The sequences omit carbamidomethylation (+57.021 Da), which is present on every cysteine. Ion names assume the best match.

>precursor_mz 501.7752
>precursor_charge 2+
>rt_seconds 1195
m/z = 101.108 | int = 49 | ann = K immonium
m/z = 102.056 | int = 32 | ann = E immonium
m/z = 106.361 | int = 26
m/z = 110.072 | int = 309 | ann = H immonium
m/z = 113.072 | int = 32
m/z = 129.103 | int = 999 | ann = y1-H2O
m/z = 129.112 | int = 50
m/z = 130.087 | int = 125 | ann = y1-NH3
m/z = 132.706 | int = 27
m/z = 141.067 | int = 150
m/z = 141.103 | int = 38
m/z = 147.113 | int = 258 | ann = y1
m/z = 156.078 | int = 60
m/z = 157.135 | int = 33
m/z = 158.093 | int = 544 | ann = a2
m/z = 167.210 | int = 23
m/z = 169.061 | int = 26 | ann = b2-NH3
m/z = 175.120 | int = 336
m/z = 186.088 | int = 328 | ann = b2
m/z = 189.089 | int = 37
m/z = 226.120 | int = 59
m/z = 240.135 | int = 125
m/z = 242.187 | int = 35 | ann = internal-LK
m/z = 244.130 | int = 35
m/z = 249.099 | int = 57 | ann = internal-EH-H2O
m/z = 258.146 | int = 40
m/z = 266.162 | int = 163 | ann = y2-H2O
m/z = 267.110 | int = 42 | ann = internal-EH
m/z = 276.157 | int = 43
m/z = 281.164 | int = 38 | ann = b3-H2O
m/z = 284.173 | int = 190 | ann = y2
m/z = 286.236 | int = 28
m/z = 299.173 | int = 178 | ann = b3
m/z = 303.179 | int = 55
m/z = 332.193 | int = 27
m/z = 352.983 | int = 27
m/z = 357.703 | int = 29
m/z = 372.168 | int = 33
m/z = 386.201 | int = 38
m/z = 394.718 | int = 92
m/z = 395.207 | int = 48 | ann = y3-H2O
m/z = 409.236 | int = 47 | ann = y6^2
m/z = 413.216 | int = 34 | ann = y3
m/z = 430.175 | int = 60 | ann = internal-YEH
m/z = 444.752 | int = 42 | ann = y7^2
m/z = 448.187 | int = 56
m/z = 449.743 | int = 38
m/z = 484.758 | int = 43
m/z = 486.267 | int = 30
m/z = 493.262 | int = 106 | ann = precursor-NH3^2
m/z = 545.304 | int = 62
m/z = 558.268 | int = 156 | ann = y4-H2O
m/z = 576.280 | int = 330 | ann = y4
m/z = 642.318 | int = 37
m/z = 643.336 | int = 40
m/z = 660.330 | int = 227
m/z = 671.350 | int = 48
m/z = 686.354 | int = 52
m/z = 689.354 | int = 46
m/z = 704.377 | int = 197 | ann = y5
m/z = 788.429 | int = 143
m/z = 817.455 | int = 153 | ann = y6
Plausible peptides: {"NALKYEHK": "99%"}
PTMs: none; Chemical formula: C45H71N13O13; Matched intensity: 67%; From protein: BAR/IMD domain-containing adapter protein 2-like 1 (BAIAP2L1, Q9UHR4); Location: 152-159; Species: Homo sapiens; Measured neutral mass: 1001.536 Da; Order not fixed by the main ion series: none

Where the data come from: The specimen is from Homo sapiens. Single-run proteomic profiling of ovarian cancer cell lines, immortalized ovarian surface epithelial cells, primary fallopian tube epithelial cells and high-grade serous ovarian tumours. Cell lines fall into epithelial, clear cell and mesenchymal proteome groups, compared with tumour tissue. Conditions of this sample: material: cell line; strain: OVCA433. Proteins were digested with trypsin. These are HCD spectra.